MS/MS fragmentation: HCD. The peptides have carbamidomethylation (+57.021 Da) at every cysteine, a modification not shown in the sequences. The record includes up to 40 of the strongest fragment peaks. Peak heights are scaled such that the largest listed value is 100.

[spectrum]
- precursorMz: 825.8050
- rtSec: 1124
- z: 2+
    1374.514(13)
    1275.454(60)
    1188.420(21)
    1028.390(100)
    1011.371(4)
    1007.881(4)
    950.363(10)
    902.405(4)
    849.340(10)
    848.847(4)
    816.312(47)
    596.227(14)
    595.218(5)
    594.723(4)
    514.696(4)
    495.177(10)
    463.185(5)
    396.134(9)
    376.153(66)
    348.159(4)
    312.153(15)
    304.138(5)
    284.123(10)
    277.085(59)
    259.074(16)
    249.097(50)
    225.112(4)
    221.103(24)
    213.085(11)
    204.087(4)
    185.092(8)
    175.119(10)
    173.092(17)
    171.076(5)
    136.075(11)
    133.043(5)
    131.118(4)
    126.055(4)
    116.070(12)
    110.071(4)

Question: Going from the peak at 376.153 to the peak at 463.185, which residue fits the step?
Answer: The residue mass of serine (S) is 87.032, which matches the gap of 87.032.

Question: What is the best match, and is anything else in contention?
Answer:
* M[+15.9949]EVSCPDGYTCCR, probability 99%

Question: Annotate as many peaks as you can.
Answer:
mz,ion
1028.39,y8
376.15,b3
1275.45,y10
277.09,b2
816.31,y6
1188.42,y9
259.07,b2-H2O
312.15,b3-CH4SO
596.23,y4
1374.51,y11
136.08,imm Y
213.09,b2-CH4SO
175.12,y1
495.18,y3
133.04,imm C(cam)
463.19,b4
514.70,y8++
348.16,a3
1011.37,y8-NH3